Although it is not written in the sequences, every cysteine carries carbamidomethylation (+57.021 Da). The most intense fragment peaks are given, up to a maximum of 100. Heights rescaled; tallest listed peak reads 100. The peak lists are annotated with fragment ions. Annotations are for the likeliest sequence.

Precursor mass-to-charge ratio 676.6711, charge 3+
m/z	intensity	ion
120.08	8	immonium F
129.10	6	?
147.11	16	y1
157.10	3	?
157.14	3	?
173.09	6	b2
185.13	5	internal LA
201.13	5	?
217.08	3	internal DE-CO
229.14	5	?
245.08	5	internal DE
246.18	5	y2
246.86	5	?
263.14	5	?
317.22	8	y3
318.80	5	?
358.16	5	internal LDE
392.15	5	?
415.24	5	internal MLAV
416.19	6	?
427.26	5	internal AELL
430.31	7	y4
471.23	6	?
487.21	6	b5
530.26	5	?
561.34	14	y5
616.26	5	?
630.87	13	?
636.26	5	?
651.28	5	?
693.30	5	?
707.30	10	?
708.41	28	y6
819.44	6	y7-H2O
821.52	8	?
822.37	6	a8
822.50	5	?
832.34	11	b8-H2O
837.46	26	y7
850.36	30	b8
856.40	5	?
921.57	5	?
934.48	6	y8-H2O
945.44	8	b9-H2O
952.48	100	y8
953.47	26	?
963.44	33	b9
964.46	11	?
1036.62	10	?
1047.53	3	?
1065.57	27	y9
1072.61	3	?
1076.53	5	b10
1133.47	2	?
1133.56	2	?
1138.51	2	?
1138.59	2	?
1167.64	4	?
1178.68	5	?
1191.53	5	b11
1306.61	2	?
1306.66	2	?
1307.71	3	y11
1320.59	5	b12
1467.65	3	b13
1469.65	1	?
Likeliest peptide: ATGQEYAELLDEFMLAVK 0.99
Formula: C91H142N20O30S
Calculated mass: 2026.9921 Da
Precursor mass error: -0.3 ppm
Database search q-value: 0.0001
Protein: Malic enzyme (CEY00_Acc28624, A0A2R6PHC2)
Neutral mass: 2026.991 Da
Residues the ladder does not order: A1-T2, G3-E5, Y6-A7

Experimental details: Source organism: Actinidia chinensis. Experimental condition: material: extracellular vesicles from pollen; treatment: germinated pollen; medium: germination medium (10% sucrose, boric acid, calcium nitrate). The proteins were cleaved with trypsin. The experiment used TripleTOF 6600 as its mass spectrometer.